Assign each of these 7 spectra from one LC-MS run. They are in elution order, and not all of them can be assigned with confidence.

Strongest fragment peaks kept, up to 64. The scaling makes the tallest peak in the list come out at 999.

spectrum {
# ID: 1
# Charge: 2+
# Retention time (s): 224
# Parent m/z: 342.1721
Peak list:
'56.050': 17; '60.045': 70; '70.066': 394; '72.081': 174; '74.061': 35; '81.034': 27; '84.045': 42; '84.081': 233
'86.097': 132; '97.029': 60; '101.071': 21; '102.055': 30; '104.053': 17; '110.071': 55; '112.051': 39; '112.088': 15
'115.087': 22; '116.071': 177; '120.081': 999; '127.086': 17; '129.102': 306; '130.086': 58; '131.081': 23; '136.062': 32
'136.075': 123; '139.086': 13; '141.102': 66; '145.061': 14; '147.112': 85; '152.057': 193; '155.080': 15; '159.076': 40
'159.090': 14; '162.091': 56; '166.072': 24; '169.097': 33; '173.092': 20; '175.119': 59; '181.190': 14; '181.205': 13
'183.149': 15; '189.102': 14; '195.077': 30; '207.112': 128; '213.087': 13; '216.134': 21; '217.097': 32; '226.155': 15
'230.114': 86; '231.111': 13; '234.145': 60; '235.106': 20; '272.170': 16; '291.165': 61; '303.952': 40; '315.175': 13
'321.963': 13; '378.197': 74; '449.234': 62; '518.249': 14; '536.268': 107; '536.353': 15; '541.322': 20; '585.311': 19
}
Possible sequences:
* FSASGSK (99%)
Formula: C29H46N8O11 | Bond coverage: 6 of 6 | Protein's organism: Mus musculus
Ions assigned:
120.081,immonium F
129.102,y1-H2O
84.081,immonium K-NH3
207.112,a2
536.268,y6
147.112,y1
378.197,y4
60.045,immonium S
449.234,y5
291.165,y3
234.145,y2
130.086,y1-NH3
217.097,b2-H2O
216.134,y2-H2O
235.106,b2
518.249,y6-H2O

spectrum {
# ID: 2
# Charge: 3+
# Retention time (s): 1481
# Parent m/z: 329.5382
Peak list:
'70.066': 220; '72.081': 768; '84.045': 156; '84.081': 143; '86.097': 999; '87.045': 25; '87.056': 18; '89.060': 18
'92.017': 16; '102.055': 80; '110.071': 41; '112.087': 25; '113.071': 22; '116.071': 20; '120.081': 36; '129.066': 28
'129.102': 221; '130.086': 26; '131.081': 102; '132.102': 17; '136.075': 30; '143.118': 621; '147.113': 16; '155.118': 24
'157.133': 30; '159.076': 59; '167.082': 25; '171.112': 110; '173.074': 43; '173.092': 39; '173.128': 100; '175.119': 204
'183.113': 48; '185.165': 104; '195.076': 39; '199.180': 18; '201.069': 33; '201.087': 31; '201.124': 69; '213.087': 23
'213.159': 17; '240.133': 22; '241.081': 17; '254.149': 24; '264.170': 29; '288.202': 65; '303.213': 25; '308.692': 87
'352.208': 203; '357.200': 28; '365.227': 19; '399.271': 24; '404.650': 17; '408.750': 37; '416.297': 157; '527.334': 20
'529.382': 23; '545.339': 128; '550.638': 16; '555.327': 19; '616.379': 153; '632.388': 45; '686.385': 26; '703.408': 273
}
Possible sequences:
* AVLSAEKLR (99%)
Formula: C43H79N13O13 | Bond coverage: 7 of 8 | Protein's organism: Mus musculus
Ions assigned:
86.097,immonium L/I
72.081,immonium V
143.118,a2
703.408,y6
175.119,y1
352.208,y6++
416.297,y3
84.045,immonium E-H2O
616.379,y5
84.081,immonium K-NH3
545.339,y4
171.112,b2
185.165,int. VL-CO
131.081,int. SA-CO
173.128,int. LS-CO
308.692,y5++
102.055,immonium E
201.124,int. LS
288.202,y2
159.076,int. SA
183.113,int. LS-H2O
173.092,int. AE-CO
408.750,y7++
201.087,int. AE
264.170,y4-H2O++
686.385,y6-NH3
112.087,immonium R-NH3
399.271,y3-NH3
527.334,y4-H2O
213.159,int. VL

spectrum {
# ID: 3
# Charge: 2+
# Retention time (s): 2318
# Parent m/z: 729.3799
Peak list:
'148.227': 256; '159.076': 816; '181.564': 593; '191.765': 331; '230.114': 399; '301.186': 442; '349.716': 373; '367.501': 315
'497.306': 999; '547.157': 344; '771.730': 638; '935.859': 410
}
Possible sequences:
* SAAESISESVPVGPK (90%)
Formula: C62H104N16O24 | Bond coverage: 4 of 14 | Protein's organism: Mus musculus
Ions assigned:
497.306,y5
159.076,b2
301.186,y3
230.114,b3

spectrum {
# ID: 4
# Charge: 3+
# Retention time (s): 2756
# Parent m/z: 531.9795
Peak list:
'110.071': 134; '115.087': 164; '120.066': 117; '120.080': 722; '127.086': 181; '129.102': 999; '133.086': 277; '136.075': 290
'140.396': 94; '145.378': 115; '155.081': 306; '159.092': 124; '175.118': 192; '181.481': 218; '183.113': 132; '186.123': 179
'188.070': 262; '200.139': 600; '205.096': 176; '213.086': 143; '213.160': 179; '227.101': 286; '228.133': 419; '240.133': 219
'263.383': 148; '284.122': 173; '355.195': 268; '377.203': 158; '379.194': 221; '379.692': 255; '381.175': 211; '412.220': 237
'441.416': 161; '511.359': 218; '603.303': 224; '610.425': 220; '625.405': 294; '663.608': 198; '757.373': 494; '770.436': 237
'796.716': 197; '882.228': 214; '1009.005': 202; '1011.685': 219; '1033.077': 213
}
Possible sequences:
* NIGKVLLVPGPEKET (90%)
Formula: C72H124N18O22 | Bond coverage: 6 of 14 | Protein's organism: Mus musculus
Ions assigned:
200.139,a2
757.373,y7
228.133,b2
625.405,b6
355.195,int. PEK
412.220,int. GPEK
603.303,y5
379.194,y7++
381.175,int. PGPE
284.122,int. GPE
377.203,y3
120.066,y1

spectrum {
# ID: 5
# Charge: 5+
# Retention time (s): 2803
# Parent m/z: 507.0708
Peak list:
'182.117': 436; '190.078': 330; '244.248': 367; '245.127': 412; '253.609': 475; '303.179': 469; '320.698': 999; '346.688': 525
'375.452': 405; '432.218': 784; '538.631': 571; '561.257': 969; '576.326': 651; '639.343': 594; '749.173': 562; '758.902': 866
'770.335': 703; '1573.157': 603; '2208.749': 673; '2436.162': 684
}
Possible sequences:
* RLRVDHSVTSLHDPPLFEEQR (90%)
Formula: C110H175N35O34 | Bond coverage: 7 of 20
Ions assigned:
320.698,b5++
561.257,y4
758.902,b13++
432.218,y3
576.326,b10++
538.631,b14+++
303.179,y2

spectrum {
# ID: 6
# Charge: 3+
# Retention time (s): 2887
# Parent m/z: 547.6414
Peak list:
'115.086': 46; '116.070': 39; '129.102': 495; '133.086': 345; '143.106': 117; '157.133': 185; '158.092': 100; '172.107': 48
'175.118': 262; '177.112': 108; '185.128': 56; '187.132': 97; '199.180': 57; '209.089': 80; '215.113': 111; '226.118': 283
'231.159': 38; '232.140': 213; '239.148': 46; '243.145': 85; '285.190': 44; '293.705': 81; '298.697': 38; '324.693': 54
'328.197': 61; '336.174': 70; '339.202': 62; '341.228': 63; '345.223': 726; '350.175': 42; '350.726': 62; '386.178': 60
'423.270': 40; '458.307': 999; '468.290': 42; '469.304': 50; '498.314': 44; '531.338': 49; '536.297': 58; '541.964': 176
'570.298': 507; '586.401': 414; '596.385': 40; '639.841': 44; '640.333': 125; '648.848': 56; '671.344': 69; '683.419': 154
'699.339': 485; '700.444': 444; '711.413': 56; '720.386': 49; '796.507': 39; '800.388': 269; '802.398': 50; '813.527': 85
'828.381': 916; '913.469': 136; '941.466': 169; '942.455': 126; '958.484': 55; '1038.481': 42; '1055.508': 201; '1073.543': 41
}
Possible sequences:
* RDEENALLLAELVR (60%)
Ions assigned:
828.381,b7
700.444,y6
800.388,a7
175.118,y1
541.964,p-NH3+++
941.466,b8
683.419,y6-NH3
158.092,y1-NH3
813.527,y7
350.726,y6++
796.507,y7-NH3

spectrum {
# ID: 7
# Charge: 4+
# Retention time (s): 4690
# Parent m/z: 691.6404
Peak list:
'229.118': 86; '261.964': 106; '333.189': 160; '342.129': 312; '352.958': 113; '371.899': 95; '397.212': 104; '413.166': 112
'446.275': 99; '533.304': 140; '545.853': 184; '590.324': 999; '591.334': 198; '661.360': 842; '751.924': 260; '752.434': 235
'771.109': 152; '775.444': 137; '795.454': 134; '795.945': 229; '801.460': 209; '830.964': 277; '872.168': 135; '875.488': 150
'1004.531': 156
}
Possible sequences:
* SAPPKLASLKGVVPEDAVETLAGSLGTR (90%)
Formula: C121H207N33O40 | Bond coverage: 10 of 27 | Protein's organism: Mus musculus
Ions assigned:
590.324,y6
661.360,y7
342.129,int. PED
830.964,b17++
752.434,b8
333.189,y3
1004.531,y10
875.488,y9
533.304,y5
795.454,b16++
413.166,int. PEDA
446.275,y4
229.118,int. VE

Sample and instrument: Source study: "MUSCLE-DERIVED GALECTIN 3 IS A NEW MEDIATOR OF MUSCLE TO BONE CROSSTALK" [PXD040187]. Sampled organism(s): Mus musculus. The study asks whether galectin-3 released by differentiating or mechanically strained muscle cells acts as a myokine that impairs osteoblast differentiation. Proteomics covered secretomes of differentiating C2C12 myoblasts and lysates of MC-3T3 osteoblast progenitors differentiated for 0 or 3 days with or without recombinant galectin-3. Protease: trypsin. Instrument used: Q Exactive.